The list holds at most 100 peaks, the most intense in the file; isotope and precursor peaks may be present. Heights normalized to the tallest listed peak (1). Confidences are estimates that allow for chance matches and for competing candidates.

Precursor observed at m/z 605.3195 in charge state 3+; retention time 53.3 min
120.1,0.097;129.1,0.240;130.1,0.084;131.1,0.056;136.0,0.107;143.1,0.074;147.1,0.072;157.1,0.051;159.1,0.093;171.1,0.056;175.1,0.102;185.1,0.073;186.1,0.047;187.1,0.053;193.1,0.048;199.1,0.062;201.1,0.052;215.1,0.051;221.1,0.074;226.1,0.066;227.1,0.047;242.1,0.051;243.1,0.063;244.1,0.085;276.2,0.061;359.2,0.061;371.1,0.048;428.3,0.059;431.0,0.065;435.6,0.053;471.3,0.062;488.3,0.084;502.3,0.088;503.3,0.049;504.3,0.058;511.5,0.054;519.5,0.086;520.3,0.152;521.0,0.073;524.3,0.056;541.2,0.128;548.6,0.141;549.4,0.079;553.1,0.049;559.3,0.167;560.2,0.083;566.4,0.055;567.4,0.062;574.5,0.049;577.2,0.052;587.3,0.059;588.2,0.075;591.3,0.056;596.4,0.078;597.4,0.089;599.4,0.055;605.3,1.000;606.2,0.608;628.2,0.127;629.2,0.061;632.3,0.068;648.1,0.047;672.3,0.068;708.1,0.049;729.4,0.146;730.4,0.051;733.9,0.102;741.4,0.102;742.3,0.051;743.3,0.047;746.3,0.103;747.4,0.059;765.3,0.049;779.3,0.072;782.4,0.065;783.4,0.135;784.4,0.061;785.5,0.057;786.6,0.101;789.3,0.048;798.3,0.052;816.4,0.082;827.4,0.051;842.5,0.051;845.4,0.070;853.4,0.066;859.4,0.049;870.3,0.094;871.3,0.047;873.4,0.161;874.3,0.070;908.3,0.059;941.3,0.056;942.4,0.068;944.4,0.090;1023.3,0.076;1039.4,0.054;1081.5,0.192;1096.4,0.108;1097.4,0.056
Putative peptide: KANAGE(+57.02)LEAGSGLAELAR
ID confidence: 45%
Close rivals: (+57.02)-KANAGELEAGSGLAELAR - 10%
Neutral mass: 1812.937 Da
Explained peaks under the best match:
157.1	y1-H2O
175.1	y1
193.1	b4++
359.2	y3
371.1	b7++
435.6	b8++
471.3	b9++
488.3	y4
559.3	y5
560.2	y5 isotope
599.4	p-H2O+++
628.2	b6 or b13++
672.3	y6
729.4	y7
730.4	y7 isotope
741.4	b7
742.3	b7 isotope
816.4	y8
853.4	b8-NH3
870.3	b8
871.3	b8 isotope
873.4	y9
874.3	y9 isotope
941.3	b9
944.4	y10

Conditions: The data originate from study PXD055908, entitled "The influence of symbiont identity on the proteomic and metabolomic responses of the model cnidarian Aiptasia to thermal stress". The sample was taken from Exaiptasia diaphana. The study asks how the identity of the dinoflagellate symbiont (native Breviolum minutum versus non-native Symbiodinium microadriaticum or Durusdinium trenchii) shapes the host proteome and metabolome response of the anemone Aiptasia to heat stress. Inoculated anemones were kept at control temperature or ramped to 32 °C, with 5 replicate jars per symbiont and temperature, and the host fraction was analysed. Conditions of this sample: material: host tissue fraction (symbionts removed). The proteins underwent trypsin digestion. Spectra were recorded on Orbitrap Fusion Lumos using HCD fragmentation. MS2 resolution: low (0.5 m/z tolerance).